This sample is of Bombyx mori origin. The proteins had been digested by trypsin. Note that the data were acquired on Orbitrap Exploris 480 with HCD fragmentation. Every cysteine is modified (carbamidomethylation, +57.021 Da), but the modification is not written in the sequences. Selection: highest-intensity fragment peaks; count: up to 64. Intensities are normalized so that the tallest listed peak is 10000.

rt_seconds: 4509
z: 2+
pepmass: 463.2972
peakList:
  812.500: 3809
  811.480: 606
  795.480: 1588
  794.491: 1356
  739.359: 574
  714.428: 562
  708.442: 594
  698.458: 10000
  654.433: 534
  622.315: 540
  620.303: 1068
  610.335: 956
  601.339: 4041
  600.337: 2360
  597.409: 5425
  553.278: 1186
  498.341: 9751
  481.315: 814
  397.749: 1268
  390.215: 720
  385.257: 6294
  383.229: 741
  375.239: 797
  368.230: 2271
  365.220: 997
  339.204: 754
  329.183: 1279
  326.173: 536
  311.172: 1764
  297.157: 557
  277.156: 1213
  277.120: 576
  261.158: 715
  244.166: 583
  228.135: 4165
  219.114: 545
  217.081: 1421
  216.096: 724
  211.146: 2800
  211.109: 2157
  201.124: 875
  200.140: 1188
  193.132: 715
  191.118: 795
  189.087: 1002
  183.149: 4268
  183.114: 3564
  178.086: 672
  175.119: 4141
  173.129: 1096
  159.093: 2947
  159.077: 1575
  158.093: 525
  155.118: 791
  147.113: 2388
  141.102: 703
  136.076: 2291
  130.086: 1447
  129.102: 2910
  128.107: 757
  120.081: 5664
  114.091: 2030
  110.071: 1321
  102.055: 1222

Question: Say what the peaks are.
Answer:
mz,ion
175.119,y1
385.257,y3
498.341,y4
597.409,y5
698.458,y6
812.500,y7
228.135,b2
329.183,b3
158.093,y1-NH3
368.230,y3-NH3
481.315,y4-NH3
794.491,y7-H2O
795.480,y7-NH3
397.749,y7-H2O(2+)
211.109,b2-NH3
311.172,b3-H2O
200.140,a2
173.129,int TV-CO
183.114,int TV-H2O
183.149,int LP-CO
201.124,int TV
211.146,int LP
216.096,int NT

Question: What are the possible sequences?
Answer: LNTVLPLR
Conf.: almost certain, 99%

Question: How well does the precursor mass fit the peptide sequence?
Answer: The error is +4.5 ppm relative to the theoretical m/z of 463.2951.

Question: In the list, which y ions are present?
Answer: y1, y3, y4, y5, y6 and y7.

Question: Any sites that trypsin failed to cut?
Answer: None present.

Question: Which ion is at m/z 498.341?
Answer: m/z 498.341 = y4; the last 4 residues (LPLR), charge 1+.